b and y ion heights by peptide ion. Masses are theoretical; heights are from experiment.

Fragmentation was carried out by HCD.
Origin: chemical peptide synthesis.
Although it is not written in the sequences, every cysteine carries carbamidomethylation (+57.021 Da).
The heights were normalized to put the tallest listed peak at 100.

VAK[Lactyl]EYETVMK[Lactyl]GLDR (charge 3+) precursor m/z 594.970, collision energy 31
BEGIN PEAKS
pic 171.113 / 15 [b2];
pic 175.119 / 75 [y1];
pic 290.146 / 12 [y2];
pic 330.687 / 10 [y5^2+];
pic 371.229 / 22 [b3];
pic 396.208 / 27 [y6^2+];
pic 403.230 / 9 [y3];
pic 460.251 / 84 [y4];
pic 500.271 / 21 [b4];
pic 642.319 / 1 [y10^2+];
pic 660.367 / 53 [y5];
pic 662.329 / 2 [b10^2+];
pic 663.335 / 25 [b5];
pic 706.840 / 5 [y11^2+];
pic 791.408 / 100 [y6];
pic 792.377 / 7 [b6];
pic 806.898 / 2 [y12^2+];
pic 842.417 / 1 [y13^2+];
pic 890.476 / 17 [y7];
pic 991.524 / 3 [y8];
pic 1380.672 / 2 [b11]
END PEAKS

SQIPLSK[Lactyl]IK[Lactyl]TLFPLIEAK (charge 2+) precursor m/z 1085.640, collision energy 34
BEGIN PEAKS
pic 147.113 / 7 [y1];
pic 216.098 / 100 [b2];
pic 218.150 / 15 [y2];
pic 329.182 / 27 [b3];
pic 347.193 / 16 [y3];
pic 426.235 / 3 [b4];
pic 460.277 / 11 [y4];
pic 573.361 / 2 [y5];
pic 670.413 / 71 [y6];
pic 817.482 / 30 [y7];
pic 826.467 / 3 [b7];
pic 912.548 / 12 [b15^2+];
pic 921.553 / 4 [y15^2+];
pic 930.566 / 10 [y8];
pic 1031.614 / 20 [y9];
pic 1231.730 / 27 [y10];
pic 1344.814 / 13 [y11];
pic 1544.930 / 3 [y12];
pic 1631.962 / 8 [y13];
pic 1842.099 / 8 [y15]
END PEAKS

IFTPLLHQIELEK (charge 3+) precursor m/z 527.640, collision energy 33
BEGIN PEAKS
pic 147.113 / 40 [y1];
pic 261.160 / 40 [b2];
pic 276.155 / 21 [y2];
pic 362.207 / 6 [b3];
pic 389.239 / 19 [y3];
pic 448.745 / 23 [y7^2+];
pic 459.260 / 3 [b4];
pic 505.287 / 14 [y8^2+];
pic 518.282 / 13 [y4];
pic 561.830 / 13 [y9^2+];
pic 610.356 / 100 [y10^2+];
pic 631.366 / 16 [y5];
pic 660.880 / 42 [y11^2+];
pic 734.414 / 14 [y12^2+];
pic 759.425 / 28 [y6];
pic 896.484 / 72 [y7];
pic 1009.568 / 40 [y8];
pic 1122.652 / 21 [y9];
pic 1219.704 / 21 [y10]
END PEAKS

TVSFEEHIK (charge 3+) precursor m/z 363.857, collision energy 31
BEGIN PEAKS
pic 147.113 / 26 [y1];
pic 199.132 / 3 [y3^2+];
pic 201.123 / 34 [b2];
pic 260.197 / 13 [y2];
pic 263.653 / 1 [y4^2+];
pic 288.155 / 3 [b3];
pic 328.174 / 6 [y5^2+];
pic 397.256 / 21 [y3];
pic 401.708 / 31 [y6^2+];
pic 445.224 / 48 [y7^2+];
pic 494.759 / 4 [y8^2+];
pic 526.298 / 29 [y4];
pic 655.341 / 100 [y5];
pic 802.409 / 15 [y6];
pic 889.441 / 9 [y7]
END PEAKS

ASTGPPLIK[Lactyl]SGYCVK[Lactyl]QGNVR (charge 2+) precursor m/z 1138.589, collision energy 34
BEGIN PEAKS
pic 175.119 / 78 [y1];
pic 274.187 / 14 [y2];
pic 445.252 / 53 [y4];
pic 573.310 / 46 [y5];
pic 773.426 / 37 [y6];
pic 872.495 / 28 [y7];
pic 1009.030 / 100 [y17^2+];
pic 1252.610 / 32 [y10]
END PEAKS

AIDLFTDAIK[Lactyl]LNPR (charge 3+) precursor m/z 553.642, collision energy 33
BEGIN PEAKS
pic 175.119 / 14 [y1];
pic 185.128 / 25 [b2];
pic 250.153 / 1 [y4^2+];
pic 272.172 / 34 [y2];
pic 300.155 / 36 [b3];
pic 350.211 / 11 [y5^2+];
pic 386.215 / 36 [y3];
pic 406.753 / 5 [y6^2+];
pic 413.239 / 8 [b4];
pic 499.299 / 92 [y4];
pic 550.309 / 8 [y9^2+];
pic 560.308 / 5 [b5];
pic 661.356 / 2 [b6];
pic 699.415 / 100 [y5];
pic 776.383 / 6 [b7];
pic 812.499 / 28 [y6];
pic 847.420 / 6 [b8];
pic 883.536 / 21 [y7];
pic 960.504 / 2 [b9];
pic 998.563 / 22 [y8];
pic 1099.611 / 22 [y9];
pic 1246.679 / 7 [y10]
END PEAKS